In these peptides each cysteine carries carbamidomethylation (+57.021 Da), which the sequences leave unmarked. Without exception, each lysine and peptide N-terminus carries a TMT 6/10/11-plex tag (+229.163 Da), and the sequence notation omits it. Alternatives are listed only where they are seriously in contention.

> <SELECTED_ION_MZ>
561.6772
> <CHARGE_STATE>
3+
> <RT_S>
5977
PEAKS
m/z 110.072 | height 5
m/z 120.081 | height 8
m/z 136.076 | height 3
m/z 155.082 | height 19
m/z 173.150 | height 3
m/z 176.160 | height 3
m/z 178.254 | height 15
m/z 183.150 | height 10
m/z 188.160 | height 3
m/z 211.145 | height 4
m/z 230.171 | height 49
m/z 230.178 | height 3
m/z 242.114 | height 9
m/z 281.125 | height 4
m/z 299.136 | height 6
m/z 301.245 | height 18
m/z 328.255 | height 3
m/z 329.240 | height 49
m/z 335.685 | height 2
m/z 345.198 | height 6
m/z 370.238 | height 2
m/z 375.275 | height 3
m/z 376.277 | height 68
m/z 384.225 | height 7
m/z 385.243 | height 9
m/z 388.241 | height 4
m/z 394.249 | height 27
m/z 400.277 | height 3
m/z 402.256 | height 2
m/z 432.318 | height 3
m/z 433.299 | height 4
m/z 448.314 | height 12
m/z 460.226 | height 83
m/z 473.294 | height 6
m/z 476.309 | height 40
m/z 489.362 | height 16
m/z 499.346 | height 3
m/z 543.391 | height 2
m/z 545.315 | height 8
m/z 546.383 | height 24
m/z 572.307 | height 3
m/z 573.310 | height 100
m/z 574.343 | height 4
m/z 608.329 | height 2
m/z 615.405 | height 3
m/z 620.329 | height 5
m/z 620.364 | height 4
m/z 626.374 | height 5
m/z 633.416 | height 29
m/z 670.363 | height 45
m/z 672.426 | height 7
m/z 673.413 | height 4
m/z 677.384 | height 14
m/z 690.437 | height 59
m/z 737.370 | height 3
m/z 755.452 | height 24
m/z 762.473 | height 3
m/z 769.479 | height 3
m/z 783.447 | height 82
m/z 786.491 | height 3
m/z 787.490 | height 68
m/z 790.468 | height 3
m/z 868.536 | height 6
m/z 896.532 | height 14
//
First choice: DDIPIIPGSGLK (prob. 99%)
Modified residues: only the fixed ones; Elemental formula: C71[13C]8H133N15[15N]2O22; Calculated mass: 1682.0020 Da; Precursor error: +4.6 ppm; Intensity explained: 75%; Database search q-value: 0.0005; Protein match: Elongation factor Tu (tuf, B8G1W4); Location: 166-177; Species: Desulfitobacterium hafniense; Neutral mass: 1682.010 Da; Order not fixed by the main ion series: none
Peak identities: PG internal 155.082, IP-CO internal 183.150, IP internal 211.145, cleaved tag 230.171, PGS internal 242.114, PGSG internal 299.136, b1 345.198, y1 376.277, y6-H2O^2+ 385.243, y6^2+ 394.249, b2 460.226, y2 489.362, a3 545.315, y3 546.383, b3 573.310, y4-H2O 615.405, y4 633.416, b4 670.363, y5-H2O 672.426, y5-NH3 673.413, y5 690.437, a5 755.452, y6-H2O 769.479, b5 783.447, y6 787.490, a6 868.536, b6 896.532

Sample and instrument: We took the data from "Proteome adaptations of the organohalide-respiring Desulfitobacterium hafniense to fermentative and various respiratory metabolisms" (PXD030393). The sample was taken from Desulfitobacterium hafniense DCB-2. Sample details: strain: DCB-2; material: cells; extract: OFF-Gel peptide fraction; fraction: 01. Digestion was done with trypsin. Fragmentation by HCD; spectra measured on Orbitrap Fusion Lumos.